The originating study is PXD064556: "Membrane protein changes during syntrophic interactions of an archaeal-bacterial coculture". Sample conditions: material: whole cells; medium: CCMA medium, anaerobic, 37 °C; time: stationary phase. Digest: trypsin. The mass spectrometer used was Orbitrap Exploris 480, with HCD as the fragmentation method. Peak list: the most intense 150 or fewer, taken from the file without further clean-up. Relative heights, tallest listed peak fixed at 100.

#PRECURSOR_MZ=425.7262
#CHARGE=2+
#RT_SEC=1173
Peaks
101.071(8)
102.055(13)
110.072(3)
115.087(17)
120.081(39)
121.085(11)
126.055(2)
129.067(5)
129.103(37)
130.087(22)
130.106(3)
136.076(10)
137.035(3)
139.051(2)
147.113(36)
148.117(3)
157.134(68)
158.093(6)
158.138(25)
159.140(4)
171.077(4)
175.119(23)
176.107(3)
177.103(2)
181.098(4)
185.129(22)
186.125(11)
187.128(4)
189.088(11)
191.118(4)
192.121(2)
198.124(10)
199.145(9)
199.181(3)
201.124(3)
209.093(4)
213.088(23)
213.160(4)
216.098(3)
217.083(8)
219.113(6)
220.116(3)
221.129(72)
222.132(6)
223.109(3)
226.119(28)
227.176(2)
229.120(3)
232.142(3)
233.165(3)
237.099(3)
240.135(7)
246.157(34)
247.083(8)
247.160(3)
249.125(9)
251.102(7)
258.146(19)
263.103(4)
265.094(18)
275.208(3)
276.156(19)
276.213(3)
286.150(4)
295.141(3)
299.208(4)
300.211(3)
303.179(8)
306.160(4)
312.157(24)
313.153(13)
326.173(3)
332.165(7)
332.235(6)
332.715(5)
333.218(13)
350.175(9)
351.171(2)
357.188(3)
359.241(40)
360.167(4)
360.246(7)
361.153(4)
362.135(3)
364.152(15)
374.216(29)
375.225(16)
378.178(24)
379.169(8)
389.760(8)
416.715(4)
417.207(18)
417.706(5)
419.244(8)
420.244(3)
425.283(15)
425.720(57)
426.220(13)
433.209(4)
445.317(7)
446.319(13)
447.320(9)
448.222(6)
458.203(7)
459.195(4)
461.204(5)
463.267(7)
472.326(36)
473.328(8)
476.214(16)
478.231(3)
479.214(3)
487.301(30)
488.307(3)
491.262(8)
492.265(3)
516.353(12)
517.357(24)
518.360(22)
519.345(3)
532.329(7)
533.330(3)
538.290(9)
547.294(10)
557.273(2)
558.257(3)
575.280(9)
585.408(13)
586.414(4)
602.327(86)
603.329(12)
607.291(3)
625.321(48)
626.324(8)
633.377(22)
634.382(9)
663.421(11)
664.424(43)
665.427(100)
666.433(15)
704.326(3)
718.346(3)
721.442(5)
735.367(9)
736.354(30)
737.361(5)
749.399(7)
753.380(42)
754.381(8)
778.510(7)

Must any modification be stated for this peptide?
No, nothing to report.

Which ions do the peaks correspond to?
- immonium F, 120.081
- immonium F M+1, 121.085
- y(1)-NH3, 158.093
- y(1), 175.119
- a(2), 221.129
- a(2) M+1, 222.132
- y(2), 232.142
- b(2), 249.125
- y(3)-NH3, 286.150
- y(3), 303.179
- y(4)-NH3, 357.188
- b(3), 364.152
- y(4), 374.216
- y(5), 487.301
- y(5) M+1, 488.307
- y(6), 602.327
- y(6) M+1, 603.329
- y(7), 749.399

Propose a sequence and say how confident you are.
TFDIAAGR (99%)

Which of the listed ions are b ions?
b2 and b3.